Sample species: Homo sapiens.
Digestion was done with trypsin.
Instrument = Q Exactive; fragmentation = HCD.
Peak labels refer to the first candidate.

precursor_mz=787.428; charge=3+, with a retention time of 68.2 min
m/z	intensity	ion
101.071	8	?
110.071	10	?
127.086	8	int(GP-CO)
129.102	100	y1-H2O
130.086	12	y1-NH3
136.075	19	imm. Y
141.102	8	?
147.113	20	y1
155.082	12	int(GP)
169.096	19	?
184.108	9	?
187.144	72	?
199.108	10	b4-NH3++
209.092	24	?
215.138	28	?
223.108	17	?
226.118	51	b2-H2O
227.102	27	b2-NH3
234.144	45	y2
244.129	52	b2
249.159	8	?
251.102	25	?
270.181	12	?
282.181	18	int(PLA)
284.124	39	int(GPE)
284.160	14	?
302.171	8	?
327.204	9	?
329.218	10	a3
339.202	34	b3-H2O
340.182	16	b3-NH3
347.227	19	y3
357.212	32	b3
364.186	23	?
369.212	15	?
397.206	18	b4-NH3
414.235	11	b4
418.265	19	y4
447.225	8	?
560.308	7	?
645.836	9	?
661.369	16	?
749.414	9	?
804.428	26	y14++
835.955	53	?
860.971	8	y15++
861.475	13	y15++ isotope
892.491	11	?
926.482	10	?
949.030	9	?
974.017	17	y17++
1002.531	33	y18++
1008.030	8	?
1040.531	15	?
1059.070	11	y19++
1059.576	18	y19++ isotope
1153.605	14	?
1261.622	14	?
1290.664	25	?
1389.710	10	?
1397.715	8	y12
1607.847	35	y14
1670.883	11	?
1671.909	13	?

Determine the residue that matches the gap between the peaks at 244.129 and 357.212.
A gap of 113.083 fits leucine or isoleucine (L/I), residue mass 113.084.

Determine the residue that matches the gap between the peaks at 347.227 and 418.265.
The residue mass of alanine (A) is 71.037, which matches the gap of 71.038.

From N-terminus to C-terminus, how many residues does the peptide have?
Residues: 21.

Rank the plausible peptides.
DKLGPEIPLAMDRFPYVALSK - 99%

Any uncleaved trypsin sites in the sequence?
The sequence shows 2: after K2 and R13.